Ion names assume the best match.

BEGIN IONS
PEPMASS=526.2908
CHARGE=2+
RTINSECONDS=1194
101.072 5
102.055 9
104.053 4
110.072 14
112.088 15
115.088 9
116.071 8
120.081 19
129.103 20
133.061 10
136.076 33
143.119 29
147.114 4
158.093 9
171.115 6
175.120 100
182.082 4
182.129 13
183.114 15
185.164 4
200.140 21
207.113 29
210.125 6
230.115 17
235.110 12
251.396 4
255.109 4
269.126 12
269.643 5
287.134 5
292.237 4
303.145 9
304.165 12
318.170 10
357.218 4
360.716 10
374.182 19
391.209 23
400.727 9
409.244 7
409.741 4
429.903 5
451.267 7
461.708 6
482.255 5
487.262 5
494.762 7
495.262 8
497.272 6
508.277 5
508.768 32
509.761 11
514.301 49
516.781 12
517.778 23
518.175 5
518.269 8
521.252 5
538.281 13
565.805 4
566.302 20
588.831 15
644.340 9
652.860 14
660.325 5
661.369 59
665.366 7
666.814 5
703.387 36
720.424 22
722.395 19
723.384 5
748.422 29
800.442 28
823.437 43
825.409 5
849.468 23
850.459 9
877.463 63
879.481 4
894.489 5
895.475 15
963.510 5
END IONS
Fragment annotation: 102.055 is imm. E, 112.088 is imm. R-NH3, 120.081 is imm. F, 136.076 is imm. Y, 158.093 is y_1-NH3, 175.120 is y_1, 207.113 is a_2, 235.110 is b_2, 269.643 is b_4(2+), 287.134 is y_2-NH3, 304.165 is y_2, 318.170 is b_5(2+), 374.182 is b_3-NH3, 391.209 is b_3, 400.727 is y_6-NH3(2+), 409.244 is y_6(2+), 482.255 is y_7-NH3(2+), 497.272 is y_4-NH3, 514.301 is y_4, 517.778 is precursor-NH3(2+), 521.252 is b_4-NH3, 538.281 is b_4, 644.340 is y_5-NH3, 661.369 is y_5, 720.424 is a_6, 748.422 is b_6, 800.442 is y_6-NH3, 849.468 is a_7, 877.463 is b_7, 963.510 is y_7-NH3
Peptide matches:
1) AYRFPIER | likely
2) AYRFPLER | long shot
These differ only by I and L, which have the same mass.
Measured neutral mass: 1050.567 Da

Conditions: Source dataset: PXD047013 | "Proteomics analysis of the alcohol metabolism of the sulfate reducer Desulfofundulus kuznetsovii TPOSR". The sample was obtained from Desulfofundulus sp. TPOSR. For digestion, trypsin was used. Tandem mass spectra were obtained on Orbitrap Exploris 480 by means of HCD fragmentation.